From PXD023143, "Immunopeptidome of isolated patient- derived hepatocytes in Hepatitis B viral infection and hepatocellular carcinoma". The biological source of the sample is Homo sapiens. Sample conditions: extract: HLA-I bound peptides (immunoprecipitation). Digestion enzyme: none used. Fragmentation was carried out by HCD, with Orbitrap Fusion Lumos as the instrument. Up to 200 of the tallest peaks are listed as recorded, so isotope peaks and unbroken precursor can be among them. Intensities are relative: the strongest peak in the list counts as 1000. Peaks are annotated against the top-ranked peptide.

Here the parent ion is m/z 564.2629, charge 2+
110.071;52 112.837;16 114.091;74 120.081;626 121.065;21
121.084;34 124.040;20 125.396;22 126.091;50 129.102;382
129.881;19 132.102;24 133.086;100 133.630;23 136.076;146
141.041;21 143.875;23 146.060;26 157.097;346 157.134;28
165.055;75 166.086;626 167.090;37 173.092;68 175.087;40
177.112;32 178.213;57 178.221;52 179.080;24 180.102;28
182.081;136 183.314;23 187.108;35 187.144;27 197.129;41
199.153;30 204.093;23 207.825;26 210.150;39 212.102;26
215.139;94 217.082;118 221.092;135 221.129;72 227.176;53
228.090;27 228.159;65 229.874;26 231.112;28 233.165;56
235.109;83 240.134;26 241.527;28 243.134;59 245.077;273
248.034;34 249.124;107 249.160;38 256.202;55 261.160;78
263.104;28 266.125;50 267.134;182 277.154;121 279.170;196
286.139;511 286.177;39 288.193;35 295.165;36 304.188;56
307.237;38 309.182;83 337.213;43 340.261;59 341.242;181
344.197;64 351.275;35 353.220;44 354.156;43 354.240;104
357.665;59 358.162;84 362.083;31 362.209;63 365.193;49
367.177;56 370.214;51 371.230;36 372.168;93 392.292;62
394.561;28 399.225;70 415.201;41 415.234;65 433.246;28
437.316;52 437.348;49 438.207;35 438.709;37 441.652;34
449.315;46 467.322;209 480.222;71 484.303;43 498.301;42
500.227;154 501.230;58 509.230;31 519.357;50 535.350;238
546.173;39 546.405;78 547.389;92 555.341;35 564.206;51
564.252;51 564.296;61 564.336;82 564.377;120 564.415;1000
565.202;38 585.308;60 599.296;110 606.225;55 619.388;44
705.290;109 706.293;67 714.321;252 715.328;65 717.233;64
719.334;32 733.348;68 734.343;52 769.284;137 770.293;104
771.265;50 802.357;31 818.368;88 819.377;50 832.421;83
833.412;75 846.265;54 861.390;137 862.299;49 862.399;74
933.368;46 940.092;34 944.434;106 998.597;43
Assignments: 120.081 (Imm-F), 166.086 (y1), 714.321 (b6), 267.134 (y2), 500.227 (b4), 861.390 (b7), 599.296 (b5), 249.124 (y2-H2O), 944.434 (b8-H2O), 372.168 (b3), 235.109 (b2), 862.399 (b7 13C), 480.222 (int. HQVD), 715.328 (b6 13C), 357.665 (b6 2+), 501.230 (b4 13C), 110.071 (Imm-H), 365.193 (int. HQV), 354.156 (b3-H2O), 438.709 (y7-H2O 2+ 13C), 167.090 (y1 13C), 438.207 (y7-H2O 2+), 121.084 (Imm-F 13C)
Candidate sequences: {"SFHQVDFTF": "99%"}
Modifications: none | Formula: C54H70N12O15 | Error: +2.6 ppm | Protein: Tumor necrosis factor alpha-induced protein 8-like protein 1 (TNFAIP8L1, Q8WVP5) | Position in protein: 103-111 | Organism: Homo sapiens | Observed mass: 1126.511 Da